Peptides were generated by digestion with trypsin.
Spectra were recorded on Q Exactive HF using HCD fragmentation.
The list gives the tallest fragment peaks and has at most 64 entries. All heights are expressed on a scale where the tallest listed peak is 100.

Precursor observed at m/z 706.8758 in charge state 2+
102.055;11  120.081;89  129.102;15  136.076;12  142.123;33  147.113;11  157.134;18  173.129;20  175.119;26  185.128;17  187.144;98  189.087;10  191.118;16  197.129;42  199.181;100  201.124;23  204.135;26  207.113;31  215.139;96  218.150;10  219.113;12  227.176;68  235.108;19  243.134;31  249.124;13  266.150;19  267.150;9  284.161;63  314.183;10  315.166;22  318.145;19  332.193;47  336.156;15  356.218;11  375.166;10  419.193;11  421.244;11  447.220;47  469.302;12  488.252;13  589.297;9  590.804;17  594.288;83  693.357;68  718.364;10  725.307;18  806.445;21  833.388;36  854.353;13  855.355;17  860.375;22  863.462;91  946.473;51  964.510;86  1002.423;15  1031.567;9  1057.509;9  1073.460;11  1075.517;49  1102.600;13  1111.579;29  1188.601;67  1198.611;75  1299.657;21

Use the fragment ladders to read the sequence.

Neutral mass 1411.737 Da (precursor m/z 706.8758, 2+).

Reading the y ions from the C-terminus, with water plus a proton (19.018) as the start:
y1 147.113: +128.095 = K
y2 204.135: +57.022 = G
y3 332.193: +128.058 = Q
y4 447.220: +115.027 = D
y5 594.288: +147.068 = F
y6 693.357: +99.069 = V
y7 806.445: +113.088 = L/I
y8 863.462: +57.017 = G
y9 964.510: +101.048 = T
y10 1111.579: +147.069 = F
y11 1198.611: +87.032 = S
y12 1299.657: +101.046 = T
What is left from the last y ion to MH+: 113.09 = L/I

The spectrum is assigned to ITSFTGLVFDQGK, calculated mass 1411.735 Da. These steps cannot tell L from I.

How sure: 0.99
Peak identities:
120.081,imm F
129.102,y1-H2O
147.113,y1
187.144,a2
189.087,TS internal
197.129,b2-H2O
204.135,y2
207.113,SF-CO internal
215.139,b2
235.108,SF internal
249.124,FT internal
284.161,b3-H2O
314.183,y3-H2O
315.166,y3-NH3
318.145,TSF-H2O internal
332.193,y3
336.156,TSF internal
447.220,y4
589.297,b6-H2O
590.804,y11-H2O++
594.288,y5
693.357,y6
806.445,y7
863.462,y8
964.510,y9
1111.579,y10
1198.611,y11
1299.657,y12